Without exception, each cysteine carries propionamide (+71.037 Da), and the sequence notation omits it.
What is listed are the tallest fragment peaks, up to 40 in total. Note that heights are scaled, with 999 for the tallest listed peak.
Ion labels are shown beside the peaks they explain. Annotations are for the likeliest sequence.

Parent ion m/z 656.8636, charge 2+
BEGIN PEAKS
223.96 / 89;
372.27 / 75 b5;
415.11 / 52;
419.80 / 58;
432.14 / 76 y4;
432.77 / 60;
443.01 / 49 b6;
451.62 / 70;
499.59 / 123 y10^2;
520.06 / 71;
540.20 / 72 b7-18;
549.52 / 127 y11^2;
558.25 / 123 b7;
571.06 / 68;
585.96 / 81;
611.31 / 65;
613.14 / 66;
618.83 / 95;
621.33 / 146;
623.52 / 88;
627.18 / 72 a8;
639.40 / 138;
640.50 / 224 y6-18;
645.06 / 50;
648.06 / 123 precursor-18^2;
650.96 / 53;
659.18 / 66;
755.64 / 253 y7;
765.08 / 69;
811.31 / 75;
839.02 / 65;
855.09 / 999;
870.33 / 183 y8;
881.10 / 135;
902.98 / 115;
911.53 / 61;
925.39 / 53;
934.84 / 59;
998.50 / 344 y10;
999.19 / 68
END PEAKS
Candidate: TGGVGADPLLGTVR
How sure: 0.90
Alternative assignments: none found
PTMs: none
Theoretical neutral mass: 1311.7147 Da
Precursor mass error: -1.5 ppm
Share of listed intensity explained: 38%
From protein: Insulinase family protein (Defa_23840, A0ABQ0EBC3)
Position in protein: 595-608
Organism: Desulfovibrio falkowii
Observed mass: 1311.713 Da
Residues the ladder does not order: T1-G3, P8-L10, G11-R14

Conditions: Taxonomy: Desulfovibrio falkowii. Cell pellets sonicated; 10 µg protein on C18 Empore stage-tip, DTT reduction, alkylation, on-tip trypsin digestion; nanoLC (Magic C18AQ) with LTQ-Orbitrap XL, label-free. The protein sample was treated with trypsin for digestion. Precursors were fragmented using CID. Fragment masses are of low resolution, good to about 0.5 m/z.